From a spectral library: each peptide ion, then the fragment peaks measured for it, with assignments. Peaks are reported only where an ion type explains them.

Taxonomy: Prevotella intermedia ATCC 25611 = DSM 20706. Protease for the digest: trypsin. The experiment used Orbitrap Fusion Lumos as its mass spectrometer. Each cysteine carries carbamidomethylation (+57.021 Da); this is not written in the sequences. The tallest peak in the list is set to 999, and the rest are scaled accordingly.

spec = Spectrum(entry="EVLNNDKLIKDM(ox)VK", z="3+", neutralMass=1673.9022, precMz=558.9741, peaks={102.054: (119, "a1"), 129.102: (857, "y1-H2O"), 130.086: (179, "y1-NH3"), 147.113: (394, "y1"), 201.123: (999, "a2"), 211.107: (184, "b2-H2O"), 229.118: (216, "b2"), 393.216: (119, "y3"), 482.938: (118, "y12^3"), 508.244: (169, "y4"), 552.971: (236, "parent-H2O^3"), 553.310: (274, "parent-H2O^3 M+1"), 610.340: (308, "y10^2"), 635.363: (190, "y11-CH4SO^2"), 636.340: (314, "y5"), 658.851: (211, "y11-NH3^2"), 659.351: (265, "y11-NH3^2 M+1"), 667.361: (648, "y11^2"), 691.904: (377, "y12-CH4SO^2"), 723.903: (666, "y12^2"), 749.422: (259, "y6"), 862.505: (136, "y7")})
Reliability: confident, 99%

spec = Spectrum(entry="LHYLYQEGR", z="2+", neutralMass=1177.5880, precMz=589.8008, peaks={86.096: (67, "imm. L/I"), 110.071: (240, "imm. H"), 112.087: (13, "imm. R-NH3"), 136.075: (108, "imm. Y"), 158.092: (30, "y1-NH3"), 175.119: (84, "y1"), 223.155: (205, "a2"), 232.140: (108, "y2"), 249.159: (28, "internal YL-CO"), 251.150: (775, "b2"), 258.109: (24, "internal QE"), 273.134: (86, "internal HY-CO"), 277.154: (35, "internal YL"), 292.129: (29, "internal YQ"), 301.129: (102, "internal HY"), 396.203: (53, "b3-H2O"), 414.213: (226, "b3"), 489.241: (56, "y4"), 527.293: (27, "b4"), 533.259: (242, "y8^2"), 533.760: (302, "y8^2 M+1"), 652.304: (221, "y5"), 690.365: (29, "b5"), 765.388: (356, "y6"), 911.426: (27, "y7-NH3"), 928.450: (999, "y7")})
Reliability: confident, 99%

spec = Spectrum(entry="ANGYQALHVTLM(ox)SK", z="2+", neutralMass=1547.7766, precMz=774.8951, peaks={129.102: (307, "y1-H2O"), 136.076: (239, "imm. Y"), 147.113: (219, "y1"), 158.092: (375, "a2"), 186.087: (263, "b2"), 234.145: (446, "y2"), 243.109: (475, "b3"), 317.182: (212, "y3-CH4SO"), 381.179: (236, "y3"), 419.204: (999, "b8-H2O^2"), 531.313: (273, "y5-CH4SO"), 572.314: (429, "y10^2"), 595.314: (388, "y5"), 694.381: (252, "y6"), 739.380: (325, "y13^2"), 742.895: (394, "parent-CH4SO^2"), 767.444: (318, "y7-CH4SO"), 831.440: (491, "y7"), 855.413: (236, "b8"), 880.525: (281, "y8-CH4SO"), 944.531: (235, "y8"), 951.560: (240, "y9-CH4SO"), 954.482: (233, "b9"), 1015.554: (536, "y9")})
Reliability: confident, 99%

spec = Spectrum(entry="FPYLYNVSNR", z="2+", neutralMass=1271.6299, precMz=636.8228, peaks={120.080: (397, "imm. F"), 136.075: (437, "imm. Y"), 175.118: (180, "y1"), 186.123: (69, "internal NV-CO"), 214.118: (35, "internal NV"), 217.133: (328, "a2"), 233.128: (368, "internal PY-CO"), 245.128: (305, "b2"), 249.159: (125, "internal YL-CO"), 261.123: (382, "internal PY"), 277.155: (81, "internal YL"), 289.162: (38, "y2"), 359.170: (48, "y3-NH3"), 374.207: (176, "internal PYL"), 376.194: (155, "y3"), 408.192: (159, "b3"), 475.263: (146, "y4"), 493.280: (59, "a4"), 521.276: (81, "b4"), 563.288: (314, "y9^2"), 589.305: (335, "y5"), 735.342: (58, "y6-NH3"), 752.368: (999, "y6"), 848.434: (46, "y7-NH3"), 865.452: (836, "y7"), 1028.515: (908, "y8"), 1125.565: (165, "y9")})
Reliability: confident, 99%